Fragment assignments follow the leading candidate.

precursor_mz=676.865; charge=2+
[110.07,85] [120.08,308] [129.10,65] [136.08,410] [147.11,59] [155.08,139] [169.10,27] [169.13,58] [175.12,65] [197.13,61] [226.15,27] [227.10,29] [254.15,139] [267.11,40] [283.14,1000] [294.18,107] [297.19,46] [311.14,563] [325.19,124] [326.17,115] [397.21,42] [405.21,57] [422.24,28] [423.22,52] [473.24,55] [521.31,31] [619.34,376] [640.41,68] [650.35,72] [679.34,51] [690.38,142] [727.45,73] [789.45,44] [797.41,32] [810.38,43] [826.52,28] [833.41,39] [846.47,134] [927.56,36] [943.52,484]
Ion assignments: 120.08 -> Imm-F | 129.10 -> y_1-H2O | 136.08 -> Imm-Y | 147.11 -> y_1 | 155.08 -> int(PG) | 169.10 -> int(AP) | 169.13 -> int(VP-CO) | 197.13 -> int(VP) | 254.15 -> int(VPG) | 283.14 -> a_2 | 294.18 -> y_2 | 311.14 -> b_2 | 325.19 -> int(PGVA) | 326.17 -> int(PVE) | 397.21 -> int(APVE) | 405.21 -> y_3-H2O | 422.24 -> int(PGVAP) | 423.22 -> y_3 | 473.24 -> int(PVEF) | 521.31 -> int(PGVAPV) | 619.34 -> y_5 | 690.38 -> y_6 | 789.45 -> y_7 | 846.47 -> y_8 | 943.52 -> y_9
Top candidate: FYVPGVAPVEFK, firm
Molecular formula: C68H97N13O16
Monoisotopic mass: 1351.7176 Da
Explained intensity: 86%
Backbone bonds with an ion: 9 of 11
Precursor neutral mass: 1351.715 Da

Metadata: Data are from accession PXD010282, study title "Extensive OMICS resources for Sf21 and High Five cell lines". Organisms in this study: Spodoptera frugiperda and Trichoplusia ni. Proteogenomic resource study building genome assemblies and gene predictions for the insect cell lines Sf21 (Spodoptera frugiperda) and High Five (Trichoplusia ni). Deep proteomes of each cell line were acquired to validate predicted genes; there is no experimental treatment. The sample: strain: Sf21; material: cells; extract: tryptic peptides, high pH reversed-phase prefractionated; method: MaxQuant Andromeda peak list, HCD FTMS. The proteins were cleaved with trypsin. Fragment m/z values are singly charged equivalents where a charge could be assigned, and as recorded otherwise.